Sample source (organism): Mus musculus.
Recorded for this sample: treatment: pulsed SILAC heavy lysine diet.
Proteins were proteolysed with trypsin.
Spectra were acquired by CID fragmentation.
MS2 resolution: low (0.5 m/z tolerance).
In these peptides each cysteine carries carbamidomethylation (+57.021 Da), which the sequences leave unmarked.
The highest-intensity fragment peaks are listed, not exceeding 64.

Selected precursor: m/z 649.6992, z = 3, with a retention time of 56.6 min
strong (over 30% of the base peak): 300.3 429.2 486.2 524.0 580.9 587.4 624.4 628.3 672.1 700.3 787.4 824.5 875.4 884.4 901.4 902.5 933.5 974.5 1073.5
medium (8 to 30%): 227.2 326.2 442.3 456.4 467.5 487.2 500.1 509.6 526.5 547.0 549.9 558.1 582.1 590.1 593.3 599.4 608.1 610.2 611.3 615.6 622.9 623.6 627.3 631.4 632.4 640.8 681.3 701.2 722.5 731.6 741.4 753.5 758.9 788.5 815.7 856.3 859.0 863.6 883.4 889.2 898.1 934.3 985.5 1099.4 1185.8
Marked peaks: y2 +FK(+6) 300.3; y3 +E 429.2; y4 +G 486.2; y5 +T 587.4; y6 +L 700.3; y7 +S 787.4; y8 +N 901.4; y11++ +EAL 608.1; b9 933.5; b9++ 467.5; b10++ +L 524.0; b11++ +N 580.9; b12++ +S 624.4; b14++ +LT 731.6; b17++ +GEF 898.1; y8-H2O 883.4; y8-NH3 884.4; b13-H2O++ 672.1; b14-H2O++ 722.5; y15++ or b16++ 824.5; y16++ or b17-H2O++ 889.2; y4 13C 487.2; y6 13C 701.2; y7 13C 788.5; y8 13C 902.5; b9 13C 934.3
Candidates, best first:
  AVEK(+6)LSVEALNSLTGEFK(+6) - 99%
Modifications: a heavy SILAC label on K4 and a heavy SILAC label on K18
Formula: C74[13C]12H143N21O29
Theoretical neutral mass: 1946.0763 Da
Precursor mass error: -0.3 ppm
Matched intensity: 58%
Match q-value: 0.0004